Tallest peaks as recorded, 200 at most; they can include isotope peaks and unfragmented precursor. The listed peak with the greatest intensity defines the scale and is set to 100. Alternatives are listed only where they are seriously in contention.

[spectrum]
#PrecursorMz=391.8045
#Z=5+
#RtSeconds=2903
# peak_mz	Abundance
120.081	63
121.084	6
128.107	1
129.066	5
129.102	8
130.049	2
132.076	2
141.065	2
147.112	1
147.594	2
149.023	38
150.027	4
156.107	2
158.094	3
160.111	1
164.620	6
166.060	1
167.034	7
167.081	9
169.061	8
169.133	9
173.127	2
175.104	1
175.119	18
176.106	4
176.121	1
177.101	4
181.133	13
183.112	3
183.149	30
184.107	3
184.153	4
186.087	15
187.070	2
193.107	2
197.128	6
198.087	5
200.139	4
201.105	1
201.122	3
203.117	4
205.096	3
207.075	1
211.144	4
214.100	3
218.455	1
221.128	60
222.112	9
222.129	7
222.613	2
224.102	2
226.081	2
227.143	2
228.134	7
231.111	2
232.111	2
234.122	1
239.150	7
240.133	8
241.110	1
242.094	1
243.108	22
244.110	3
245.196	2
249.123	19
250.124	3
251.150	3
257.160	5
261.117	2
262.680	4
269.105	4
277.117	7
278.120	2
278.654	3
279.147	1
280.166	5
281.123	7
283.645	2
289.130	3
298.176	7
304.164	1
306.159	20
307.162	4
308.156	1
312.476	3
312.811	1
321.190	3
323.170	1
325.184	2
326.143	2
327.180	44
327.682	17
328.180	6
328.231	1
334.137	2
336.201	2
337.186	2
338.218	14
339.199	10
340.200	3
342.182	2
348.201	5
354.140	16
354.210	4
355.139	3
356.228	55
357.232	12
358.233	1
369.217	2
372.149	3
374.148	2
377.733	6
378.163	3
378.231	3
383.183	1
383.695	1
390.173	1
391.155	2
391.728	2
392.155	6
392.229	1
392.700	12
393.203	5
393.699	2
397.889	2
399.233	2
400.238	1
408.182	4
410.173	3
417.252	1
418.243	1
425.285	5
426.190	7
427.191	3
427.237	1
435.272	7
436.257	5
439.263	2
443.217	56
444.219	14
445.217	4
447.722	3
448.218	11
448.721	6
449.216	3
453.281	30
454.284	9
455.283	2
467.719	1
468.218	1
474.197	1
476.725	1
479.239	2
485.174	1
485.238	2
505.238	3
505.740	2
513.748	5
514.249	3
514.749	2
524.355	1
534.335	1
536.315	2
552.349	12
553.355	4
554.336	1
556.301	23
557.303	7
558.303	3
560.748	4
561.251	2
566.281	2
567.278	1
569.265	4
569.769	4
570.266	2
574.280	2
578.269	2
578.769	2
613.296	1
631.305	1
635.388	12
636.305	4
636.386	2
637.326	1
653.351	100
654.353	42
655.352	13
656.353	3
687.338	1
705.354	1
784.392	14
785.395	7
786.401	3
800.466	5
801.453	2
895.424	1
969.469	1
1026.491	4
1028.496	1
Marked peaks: 175.119: y1 +R | 306.159: y2 +M | 443.217: y3 +H | 222.112: y3 2+ | 556.301: y4 +I | 278.654: y4 2+ | 653.351: y5 +P | 327.180: y5 2+ | 218.455: y5 3+ | 784.392: y6 +M | 969.469: y8 +GQ | 485.238: y8 2+ | 1026.491: y9 +G | 513.748: y9 2+ | 578.269: y10 2+ +E | 257.160: b2 +KQ | 356.228: b3 +V | 453.281: b4 +P | 227.143: b4 2+ | 552.349: b5 +V | 800.466: b7 +TF | 158.094: y1-NH3 | 289.130: y2-NH3 | 426.190: y3-NH3 | 895.424: y7-NH3 | 448.218: y7-NH3 2+ | 476.725: y8-NH3 2+ | 505.238: y9-NH3 2+ | 569.265: y10-H2O 2+ | 239.150: b2-H2O | 240.133: b2-NH3 | 120.081: b2-H2O 2+ | 338.218: b3-H2O | 339.199: b3-NH3 | 435.272: b4-H2O | 436.257: b4-NH3 | 534.335: b5-H2O | 635.388: b6-H2O | 328.231: a3 | 425.285: a4 | 524.355: a5 | 169.061: int. EG-H2O | 169.133: int. VP-CO | 173.127: int. VT-CO | 183.112: int. VT-H2O | 183.149: int. PI-CO | 186.087: int. GQ | 187.070: int. EG | 197.128: int. VP | 200.139: int. QV-CO | 201.122: int. VT | 211.144: int. PI | 221.128: int. TF-CO | 228.134: int. QV | 231.111: int. TF-H2O | 241.110: int. HM-CO | 243.108: int. GGQ | 249.123: int. TF | 251.150: int. IH | 269.105: int. HM | 277.117: int. FE | 280.166: int. PVT-H2O | 298.176: int. PVT | 325.184: int. QVP | 334.137: int. FEG | 342.182: int. MPI | 348.201: int. PIH | 372.149: int. EGGQ | 374.148: int. GGQM | 378.163: int. TFE | 391.155: int. FEGG | 479.239: int. MPIH | 574.280: int. PVTFE | 631.305: int. PVTFEG | 176.121: y1 isotope | 184.153: int. PI-CO isotope | 222.129: int. TF-CO isotope | 222.613: y3 2+ isotope | 244.110: int. GGQ isotope | 250.124: int. TF isotope | 278.120: int. FE isotope | 307.162: y2 isotope | 327.682: y5 2+ isotope | 328.180: y5 2+ 2nd isotope | 340.200: b3-NH3 isotope | 357.232: b3 isotope | 358.233: b3 2nd isotope | 427.191: y3-NH3 isotope | 444.219: y3 isotope | 445.217: y3 2nd isotope | 448.721: y7-NH3 2+ isotope | 449.216: y7-NH3 2+ 2nd isotope | 454.284: b4 isotope | 455.283: b4 2nd isotope | 505.740: y9-NH3 2+ isotope | 514.249: y9 2+ isotope | 514.749: y9 2+ 2nd isotope | 553.355: b5 isotope | 557.303: y4 isotope | 558.303: y4 2nd isotope | 569.769: y10-H2O 2+ isotope | 570.266: y10-H2O 2+ 2nd isotope | 578.769: y10 2+ isotope | 636.386: b6-H2O isotope | 654.353: y5 isotope | 655.352: y5 2nd isotope | 656.353: y5 3rd isotope | 785.395: y6 isotope | 786.401: y6 2nd isotope
Top hit: KQVPVTFEGGQMPIHMR (very high, 99%)
Calculated monoisotopic mass: 1953.9917 Da | Precursor error: -2.9 ppm | Explained intensity: 78% | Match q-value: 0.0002 | Protein match: Large ribosomal subunit protein uL15 (rplO, P9WHD7) | Residues: 43-59 | Organism: Mycobacterium tuberculosis | Neutral mass: 1953.986 Da | Residues the ladder does not order: K1-Q2, T6-F7, G10-Q11

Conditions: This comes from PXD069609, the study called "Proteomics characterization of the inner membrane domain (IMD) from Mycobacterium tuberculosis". The biological material was derived from Mycobacterium tuberculosis TBR27. The digestion used trypsin. What were the spectra measured on? Q Exactive.